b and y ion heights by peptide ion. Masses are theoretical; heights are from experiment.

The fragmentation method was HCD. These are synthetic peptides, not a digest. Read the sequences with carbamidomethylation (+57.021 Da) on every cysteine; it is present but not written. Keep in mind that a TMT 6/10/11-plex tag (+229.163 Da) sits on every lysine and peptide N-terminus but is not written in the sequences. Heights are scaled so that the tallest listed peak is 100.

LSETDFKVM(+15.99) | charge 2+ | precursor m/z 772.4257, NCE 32
166.053 [2] (y1)
265.122 [1] (y2)
343.254 [31] (b1)
430.286 [11] (b2)
559.329 [19] (b3)
622.380 [3] (y3)
640.369 [82] (b7++)
660.377 [8] (b4)
689.903 [100] (b8++)
769.448 [22] (y4)
775.404 [79] (b5)
884.475 [3] (y5)
922.472 [11] (b6)
985.523 [6] (y6)
1114.565 [3] (y7)
1201.597 [13] (y8)
1279.730 [2] (b7)

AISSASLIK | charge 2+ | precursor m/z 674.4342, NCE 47
301.207 [100] (b1)
376.276 [41] (y1)
414.291 [26] (b2)
489.360 [15] (y2)
501.323 [15] (b3)
588.355 [15] (b4)
602.444 [5] (y3)
659.393 [15] (b5)
689.476 [5] (y4)
746.425 [21] (b6)
760.513 [2] (y5)
847.545 [2] (y6)
859.509 [4] (b7)
934.577 [3] (y7)
972.593 [1] (b8)

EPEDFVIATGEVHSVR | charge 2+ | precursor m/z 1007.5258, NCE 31
175.119 [17] (y1)
359.213 [100] (b1)
498.278 [4] (y4)
585.308 [12] (b3)
597.347 [12] (y5)
700.335 [50] (b4)
783.411 [4] (y7)
827.420 [4] (b13++)
828.423 [8] (y15++)
847.404 [8] (b5)
884.458 [8] (y8)
946.472 [12] (b6)
955.496 [17] (y9)
1059.556 [8] (b7)
1068.580 [12] (y10)
1167.648 [4] (y11)
1314.716 [12] (y12)
1655.839 [8] (y15)

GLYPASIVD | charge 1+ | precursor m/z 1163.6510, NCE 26
287.192 [2] (b1)
400.276 [18] (b2)
563.339 [100] (b3)
601.319 [18] (y6)
660.392 [5] (b4)
731.429 [26] (b5)
764.383 [12] (y7)
818.461 [41] (b6)
931.545 [70] (b7)
1030.613 [78] (b8)

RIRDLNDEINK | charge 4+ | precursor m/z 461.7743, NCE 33
245.663 [2] (y2++)
257.499 [6] (b4+++)
302.205 [1] (y3++)
328.232 [1] (b3++)
333.208 [3] (b6+++)
371.551 [100] (b7+++)
376.276 [27] (y1)
385.745 [8] (b4++)
414.565 [62] (b8+++)
452.260 [4] (b9+++)
490.319 [71] (y2)
499.309 [4] (b6++)
556.822 [43] (b7++)
603.403 [7] (y3)
621.344 [48] (b8++)
677.886 [3] (b9++)
732.445 [2] (y4)